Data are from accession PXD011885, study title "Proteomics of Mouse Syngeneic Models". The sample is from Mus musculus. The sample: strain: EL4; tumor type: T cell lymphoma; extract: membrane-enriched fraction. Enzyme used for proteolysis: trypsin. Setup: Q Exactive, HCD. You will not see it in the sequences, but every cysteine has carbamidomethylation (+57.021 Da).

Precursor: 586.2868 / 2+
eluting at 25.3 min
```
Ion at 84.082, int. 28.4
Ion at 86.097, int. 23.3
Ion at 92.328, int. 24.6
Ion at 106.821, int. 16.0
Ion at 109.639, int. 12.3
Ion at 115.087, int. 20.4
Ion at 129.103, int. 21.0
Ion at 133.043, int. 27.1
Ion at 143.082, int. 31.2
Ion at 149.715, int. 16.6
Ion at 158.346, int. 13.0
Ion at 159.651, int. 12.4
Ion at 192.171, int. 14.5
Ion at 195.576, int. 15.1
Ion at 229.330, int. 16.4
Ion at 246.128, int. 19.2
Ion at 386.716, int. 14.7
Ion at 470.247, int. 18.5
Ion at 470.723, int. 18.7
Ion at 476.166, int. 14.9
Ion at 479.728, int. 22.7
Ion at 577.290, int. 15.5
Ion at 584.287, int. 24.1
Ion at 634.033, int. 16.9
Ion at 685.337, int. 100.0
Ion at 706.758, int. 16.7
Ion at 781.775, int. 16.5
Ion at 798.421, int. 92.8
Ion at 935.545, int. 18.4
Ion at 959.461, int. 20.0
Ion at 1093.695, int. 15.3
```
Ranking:
1. AAACLTNGHTR | confident, 99%
Calculated mass: 1170.5564 Da | Matched intensity: 51% | Cleavages seen: 6 of 10 | Species: Mus musculus | Precursor neutral mass: 1170.559 Da
Annotation: 86.10: Imm-L/I, 115.09: a2, 133.04: Imm-C(cam), 143.08: b2, 470.25: y4, 470.72: y8-H2O^2, 479.73: y8^2, 584.29: y5, 685.34: y6, 798.42: y7